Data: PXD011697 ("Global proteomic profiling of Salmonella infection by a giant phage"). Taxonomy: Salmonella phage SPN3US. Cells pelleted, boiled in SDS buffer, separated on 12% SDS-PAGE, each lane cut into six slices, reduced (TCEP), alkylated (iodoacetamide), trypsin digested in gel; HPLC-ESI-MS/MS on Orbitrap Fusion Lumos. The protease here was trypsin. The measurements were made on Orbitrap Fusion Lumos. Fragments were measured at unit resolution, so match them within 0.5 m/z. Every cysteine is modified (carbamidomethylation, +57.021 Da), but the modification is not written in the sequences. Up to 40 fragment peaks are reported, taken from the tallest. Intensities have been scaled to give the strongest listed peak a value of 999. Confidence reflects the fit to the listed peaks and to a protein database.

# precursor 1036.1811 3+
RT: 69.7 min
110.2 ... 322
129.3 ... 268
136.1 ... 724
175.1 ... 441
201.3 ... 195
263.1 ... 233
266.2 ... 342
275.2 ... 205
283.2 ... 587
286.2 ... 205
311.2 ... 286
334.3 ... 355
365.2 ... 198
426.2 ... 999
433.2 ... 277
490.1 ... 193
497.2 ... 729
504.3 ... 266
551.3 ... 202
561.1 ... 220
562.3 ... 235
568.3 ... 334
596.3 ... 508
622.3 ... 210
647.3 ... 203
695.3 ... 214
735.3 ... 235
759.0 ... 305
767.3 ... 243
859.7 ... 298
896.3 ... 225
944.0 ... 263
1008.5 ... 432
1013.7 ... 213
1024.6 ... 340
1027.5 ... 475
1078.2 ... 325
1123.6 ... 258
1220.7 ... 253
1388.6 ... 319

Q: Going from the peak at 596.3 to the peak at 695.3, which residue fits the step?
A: The match is valine (V): gap 99.0, residue mass 99.1.

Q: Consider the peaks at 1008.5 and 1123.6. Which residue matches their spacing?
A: Spacing 115.1 -> aspartate (D), residue mass 115.0.

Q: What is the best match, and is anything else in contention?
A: YFDAVVAADHVQHHKPAPDTFLLCAQR 99%

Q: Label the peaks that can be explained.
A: 175.1 y1; 647.3 y5; 1008.5 y8; 1123.6 y9; 562.3 y9^2; 1220.7 y10; 1388.6 y12; 759.0 y13^2; 896.3 y15^2; 1078.2 y18^2; 311.2 b2; 426.2 b3; 497.2 b4; 596.3 b5; 695.3 b6; 944.0 b17^2; 286.2 y2-NH3; 283.2 a2; 110.2 imm(H); 136.1 imm(Y)

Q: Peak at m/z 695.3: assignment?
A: The signal at m/z 695.3 is annotated b6: the first 6 residues (YFDAVV), charge 1+.

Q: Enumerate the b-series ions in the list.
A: b2, b3, b4, b5, b6 and b17.

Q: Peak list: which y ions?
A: y1, y5, y8, y9, y10, y12, y13, y15 and y18.

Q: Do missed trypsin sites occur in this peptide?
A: No, none.